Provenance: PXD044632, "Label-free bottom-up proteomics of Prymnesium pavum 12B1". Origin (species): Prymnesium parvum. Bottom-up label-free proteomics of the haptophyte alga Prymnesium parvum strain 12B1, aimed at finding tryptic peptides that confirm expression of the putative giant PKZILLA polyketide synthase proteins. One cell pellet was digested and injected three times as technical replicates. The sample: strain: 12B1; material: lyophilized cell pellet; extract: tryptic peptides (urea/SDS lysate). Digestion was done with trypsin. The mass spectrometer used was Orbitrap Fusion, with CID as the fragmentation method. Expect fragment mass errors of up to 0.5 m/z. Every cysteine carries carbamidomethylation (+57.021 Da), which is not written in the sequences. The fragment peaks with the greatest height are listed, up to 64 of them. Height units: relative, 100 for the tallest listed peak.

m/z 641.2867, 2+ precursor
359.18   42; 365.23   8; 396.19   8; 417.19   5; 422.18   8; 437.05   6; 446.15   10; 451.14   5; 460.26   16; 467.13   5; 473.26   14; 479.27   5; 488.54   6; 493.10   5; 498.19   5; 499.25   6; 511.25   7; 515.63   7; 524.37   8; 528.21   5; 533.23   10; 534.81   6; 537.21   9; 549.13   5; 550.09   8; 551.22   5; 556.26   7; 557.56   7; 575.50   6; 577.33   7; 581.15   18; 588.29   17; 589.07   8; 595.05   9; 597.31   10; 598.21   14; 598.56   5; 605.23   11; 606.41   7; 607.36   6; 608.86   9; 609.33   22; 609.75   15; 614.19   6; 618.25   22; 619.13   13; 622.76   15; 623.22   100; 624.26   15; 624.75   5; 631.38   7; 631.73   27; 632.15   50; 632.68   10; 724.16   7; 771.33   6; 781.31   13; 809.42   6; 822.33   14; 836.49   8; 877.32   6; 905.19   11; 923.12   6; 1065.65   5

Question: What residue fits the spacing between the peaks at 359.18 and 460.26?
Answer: The gap is 101.08, which matches threonine (T), residue mass 101.05.

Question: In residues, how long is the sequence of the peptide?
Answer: It contains 13 residues.

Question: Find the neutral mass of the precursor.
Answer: 1280.559 Da, which is the difference m/z − 1.00728 multiplied by 2.

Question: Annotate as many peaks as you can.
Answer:
359.18  y3
460.26  y4
618.25  y6
836.49  y8
533.23  y11^2
598.21  y12^2
446.15  b5
822.33  b9
499.25  b6-H2O
632.15  prec-H2O^2

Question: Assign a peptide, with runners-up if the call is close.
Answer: SEAGTAM(ox)SATPSR
Probability: 99%
Close rivals: none close

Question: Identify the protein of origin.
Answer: Cell division cycle 5-like protein (AB1Y20_020707, A0AB34K070), residues 441 to 453.

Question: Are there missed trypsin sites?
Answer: No, none.

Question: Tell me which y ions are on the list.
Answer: y3, y4, y6, y8, y11 and y12.

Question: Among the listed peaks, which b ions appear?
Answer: b5 and b9.